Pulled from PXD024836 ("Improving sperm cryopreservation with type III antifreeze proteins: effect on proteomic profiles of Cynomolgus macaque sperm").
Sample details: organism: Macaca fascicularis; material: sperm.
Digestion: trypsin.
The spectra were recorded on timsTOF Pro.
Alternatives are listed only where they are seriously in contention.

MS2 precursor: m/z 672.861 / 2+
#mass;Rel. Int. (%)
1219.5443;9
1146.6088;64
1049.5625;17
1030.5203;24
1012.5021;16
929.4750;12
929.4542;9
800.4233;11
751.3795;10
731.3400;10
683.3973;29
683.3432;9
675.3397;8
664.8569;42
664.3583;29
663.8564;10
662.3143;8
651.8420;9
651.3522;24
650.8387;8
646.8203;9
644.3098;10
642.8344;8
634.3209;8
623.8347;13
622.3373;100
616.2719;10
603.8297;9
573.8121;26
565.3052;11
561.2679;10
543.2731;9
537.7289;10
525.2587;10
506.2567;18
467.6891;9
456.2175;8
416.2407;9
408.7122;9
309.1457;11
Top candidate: TPPQTHPVATPAK
Assignment confidence: very strong
Monoisotopic mass: 1343.7197 Da
Bond coverage: 7 of 12
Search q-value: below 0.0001
Measured neutral mass: 1343.707 Da
Marked peaks: 416.2407: y(4), 525.2587: b(5), 561.2679: PPQTH internal, 565.3052: y(11)-NH3++, 573.8121: y(11)++, 622.3373: y(12)++, 634.3209: a(6), 644.3098: b(6)-H2O, 662.3143: b(6), 663.8564: precursor-H2O++, 683.3973: y(7), 929.4750: b(9), 1012.5021: b(10)-H2O, 1030.5203: b(10), 1049.5625: y(10), 1146.6088: y(11)